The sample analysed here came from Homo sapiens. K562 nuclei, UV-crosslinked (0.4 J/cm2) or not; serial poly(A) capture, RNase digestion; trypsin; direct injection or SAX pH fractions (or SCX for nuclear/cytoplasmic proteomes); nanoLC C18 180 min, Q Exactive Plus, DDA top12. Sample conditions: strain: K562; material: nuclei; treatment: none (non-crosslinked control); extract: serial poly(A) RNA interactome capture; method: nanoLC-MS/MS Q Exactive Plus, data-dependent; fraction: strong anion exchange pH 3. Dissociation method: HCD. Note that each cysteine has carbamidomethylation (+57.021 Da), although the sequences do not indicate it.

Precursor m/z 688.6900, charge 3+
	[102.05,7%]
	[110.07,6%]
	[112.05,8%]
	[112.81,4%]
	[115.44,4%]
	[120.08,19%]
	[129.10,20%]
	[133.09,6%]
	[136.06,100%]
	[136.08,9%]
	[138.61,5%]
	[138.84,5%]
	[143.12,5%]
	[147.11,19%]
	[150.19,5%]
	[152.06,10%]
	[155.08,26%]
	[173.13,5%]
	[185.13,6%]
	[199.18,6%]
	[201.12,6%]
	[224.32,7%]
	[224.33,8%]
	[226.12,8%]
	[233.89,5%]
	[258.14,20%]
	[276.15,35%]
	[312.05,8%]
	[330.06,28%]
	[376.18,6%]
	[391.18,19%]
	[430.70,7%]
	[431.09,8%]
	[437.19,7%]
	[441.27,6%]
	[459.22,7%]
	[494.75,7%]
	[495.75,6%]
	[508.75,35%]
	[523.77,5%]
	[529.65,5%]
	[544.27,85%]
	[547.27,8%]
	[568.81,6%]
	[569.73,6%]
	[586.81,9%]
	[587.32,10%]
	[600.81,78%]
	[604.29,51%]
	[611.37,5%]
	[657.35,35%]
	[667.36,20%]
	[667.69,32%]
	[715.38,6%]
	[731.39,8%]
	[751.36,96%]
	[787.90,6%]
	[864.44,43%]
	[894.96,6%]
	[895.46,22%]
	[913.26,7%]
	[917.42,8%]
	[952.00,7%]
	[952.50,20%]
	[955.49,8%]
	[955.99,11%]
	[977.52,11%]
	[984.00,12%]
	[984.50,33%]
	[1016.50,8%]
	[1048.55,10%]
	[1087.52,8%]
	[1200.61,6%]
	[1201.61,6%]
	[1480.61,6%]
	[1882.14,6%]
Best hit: PGAM[+15.9949]SRPFGVALLFGGVDEK
Certainty: confident
Also possible: nothing close
Modifications: oxidation on M4
Formula: C93H146N24O27S
Explained intensity: 62%
Species: Homo sapiens
Order taken from the database: M4-F8
Assigned peaks: y1 = 147.11; y2 = 276.15; y3 = 391.18; y5 = 547.27; y6 = 604.29; y7 = 751.36; y7++ = 376.18; y8 = 864.44; y9 = 977.52; y10 = 1048.55; y18++ = 955.49; y19++ = 984.00; b2 = 155.08; b3 = 226.12; b8++ = 430.70; b9 = 917.42; b9++ = 459.22; b10 = 1016.50; b10++ = 508.75; b11 = 1087.52; b11++ = 544.27; b12 = 1200.61; b12++ = 600.81; b13++ = 657.35; b16++ = 787.90; b18++ = 894.96; y1-H2O = 129.10; y2-H2O = 258.14; y13-H2O++ = 667.36; y19-CH4SO++ = 952.00; int AL = 185.13; imm E = 102.05; imm F = 120.08; y18++ isotope = 955.99; b12 isotope = 1201.61